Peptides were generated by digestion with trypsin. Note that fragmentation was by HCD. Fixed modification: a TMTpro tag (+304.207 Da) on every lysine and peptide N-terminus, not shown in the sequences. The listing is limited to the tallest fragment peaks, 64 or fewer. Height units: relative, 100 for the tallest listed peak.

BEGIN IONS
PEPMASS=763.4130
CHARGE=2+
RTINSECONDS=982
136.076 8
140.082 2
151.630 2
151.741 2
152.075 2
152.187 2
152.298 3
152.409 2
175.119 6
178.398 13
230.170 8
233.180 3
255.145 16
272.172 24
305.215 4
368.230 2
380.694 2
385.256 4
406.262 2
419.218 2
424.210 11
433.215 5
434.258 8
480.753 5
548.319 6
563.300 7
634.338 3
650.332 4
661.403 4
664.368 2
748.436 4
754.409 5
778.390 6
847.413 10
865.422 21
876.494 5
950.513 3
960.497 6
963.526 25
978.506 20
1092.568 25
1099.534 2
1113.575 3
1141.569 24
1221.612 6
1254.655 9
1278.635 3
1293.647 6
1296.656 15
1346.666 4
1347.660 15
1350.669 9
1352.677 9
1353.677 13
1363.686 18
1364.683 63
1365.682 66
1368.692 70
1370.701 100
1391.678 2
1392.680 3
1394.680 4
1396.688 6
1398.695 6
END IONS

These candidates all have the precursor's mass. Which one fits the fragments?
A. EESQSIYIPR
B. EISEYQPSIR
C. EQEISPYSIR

Answer: A

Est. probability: 99%
Fragment matches: y1 175.119; y2 272.172; y3 385.256; y4 548.319; y5 661.403; y6 748.436; y7 876.494; y8 963.526; y9 1092.568; b1 434.258; b2 563.300; b3 650.332; b4 778.390; b5 865.422; b6 978.506; b7 1141.569; b8 1254.655; y2-NH3 255.145; y3-NH3 368.230; b5-H2O 847.413; b6-H2O 960.497; a1 406.262; a6 950.513; a7 1113.575; parent-H2O 2+ 754.409; imm(Y) 136.076; whole tag 305.215